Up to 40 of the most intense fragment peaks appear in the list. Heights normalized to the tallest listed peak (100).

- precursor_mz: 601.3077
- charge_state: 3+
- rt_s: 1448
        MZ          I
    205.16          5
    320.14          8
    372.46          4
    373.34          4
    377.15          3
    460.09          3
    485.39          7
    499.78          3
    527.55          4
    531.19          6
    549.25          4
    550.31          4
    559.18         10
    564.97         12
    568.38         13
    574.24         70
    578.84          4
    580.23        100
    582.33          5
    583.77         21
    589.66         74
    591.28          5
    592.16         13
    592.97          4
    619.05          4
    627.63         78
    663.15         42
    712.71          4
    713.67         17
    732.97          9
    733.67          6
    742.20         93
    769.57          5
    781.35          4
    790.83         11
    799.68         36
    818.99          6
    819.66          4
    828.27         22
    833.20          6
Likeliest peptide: M(ox)GDGTAPGTTQGPLINKK 0.99
Mods: oxidation on M1
Formula: C75H128N22O27S
Share of listed intensity explained: 49%
Backbone bonds with an ion: 9 of 17
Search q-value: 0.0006
Measured neutral mass: 1800.901 Da
Residues whose order the peaks leave open: M1-G2, G8-T9, T10-Q11, P13-K18
Annotation: 205.16 b2, 320.14 b3, 377.15 b4, 485.39 y4-17, 499.78 y9^2, 531.19 b6-18, 549.25 b6, 578.84 y11^2, 627.63 y12^2, 663.15 y13^2, 712.71 y6, 713.67 y14^2, 732.97 y15-18^2, 742.20 y15^2, 769.57 y7, 790.83 y16-18^2 or y16-17^2, 799.68 y16^2, 828.27 y17^2 or b17^2

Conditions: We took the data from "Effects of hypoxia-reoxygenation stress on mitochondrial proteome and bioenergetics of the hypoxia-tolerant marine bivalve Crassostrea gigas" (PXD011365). The analysed material came from Magallana gigas. Sample conditions: material: gill mitochondria. Digest: trypsin. Frag. method: CID. The fragment scans are low resolution (about ±0.5 m/z).